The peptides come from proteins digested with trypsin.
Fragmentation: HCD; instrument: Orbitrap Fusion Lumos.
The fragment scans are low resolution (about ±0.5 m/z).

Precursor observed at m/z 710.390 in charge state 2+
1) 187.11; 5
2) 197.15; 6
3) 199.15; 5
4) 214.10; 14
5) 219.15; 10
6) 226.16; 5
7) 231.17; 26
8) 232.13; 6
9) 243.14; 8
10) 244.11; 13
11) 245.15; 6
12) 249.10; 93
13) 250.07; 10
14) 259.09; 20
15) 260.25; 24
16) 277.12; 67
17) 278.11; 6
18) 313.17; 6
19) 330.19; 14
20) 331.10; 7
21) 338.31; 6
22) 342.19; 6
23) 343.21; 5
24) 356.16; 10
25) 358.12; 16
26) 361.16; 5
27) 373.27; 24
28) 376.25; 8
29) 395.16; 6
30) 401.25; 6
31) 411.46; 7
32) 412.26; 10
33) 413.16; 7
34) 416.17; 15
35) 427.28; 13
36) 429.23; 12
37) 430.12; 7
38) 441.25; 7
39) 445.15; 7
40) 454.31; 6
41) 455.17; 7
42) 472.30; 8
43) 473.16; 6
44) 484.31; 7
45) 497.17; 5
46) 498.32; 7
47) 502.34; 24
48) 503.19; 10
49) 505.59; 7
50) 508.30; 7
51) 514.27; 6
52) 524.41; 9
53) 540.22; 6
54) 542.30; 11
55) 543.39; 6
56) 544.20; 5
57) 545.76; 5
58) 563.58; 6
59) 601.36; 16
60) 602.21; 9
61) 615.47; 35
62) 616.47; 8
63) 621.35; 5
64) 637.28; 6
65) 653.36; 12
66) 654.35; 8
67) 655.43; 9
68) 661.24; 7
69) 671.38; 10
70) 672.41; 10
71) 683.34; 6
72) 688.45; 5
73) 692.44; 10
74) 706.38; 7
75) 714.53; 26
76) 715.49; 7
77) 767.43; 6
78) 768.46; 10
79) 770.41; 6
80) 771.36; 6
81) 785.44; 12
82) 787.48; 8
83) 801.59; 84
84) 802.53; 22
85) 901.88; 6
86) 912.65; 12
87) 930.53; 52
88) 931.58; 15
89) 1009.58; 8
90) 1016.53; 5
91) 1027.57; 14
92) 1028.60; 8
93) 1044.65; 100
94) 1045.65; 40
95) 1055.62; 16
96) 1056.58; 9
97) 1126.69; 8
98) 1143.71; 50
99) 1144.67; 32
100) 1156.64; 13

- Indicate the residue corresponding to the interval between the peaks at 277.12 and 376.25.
  The distance between the peaks is 99.13, which fits the residue mass of valine (V), 99.07.

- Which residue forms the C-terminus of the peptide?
  Lysine [K].

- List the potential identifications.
  EFVNESVLELIK (0.99)

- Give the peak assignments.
  - a2, 249.10
- b2-18, 259.09
- y2, 260.25
- b2, 277.12
- y6^2 or b3-18, 358.12
- y3, 373.27
- b3, 376.25
- b4-18, 472.30
- y4-18, 484.31
- y4, 502.34
- y4 iso1, 503.19
- b5-18, 601.36
- y5, 615.47
- y5 iso1, 616.47
- b6, 706.38
- y6, 714.53
- y6 iso1, 715.49
- b7-18, 787.48
- y7, 801.59
- y7 iso1, 802.53
- y8, 930.53
- y8 iso1, 931.58
- y9-17, 1027.57
- y9-17 iso1, 1028.60
- y9, 1044.65
- y9 iso1, 1045.65
- y10-17, 1126.69
- y10, 1143.71
- y10 iso1, 1144.67

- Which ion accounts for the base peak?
  What appears at m/z 1044.65 is y9, namely the last 9 residues (NESVLELIK), charge 1+.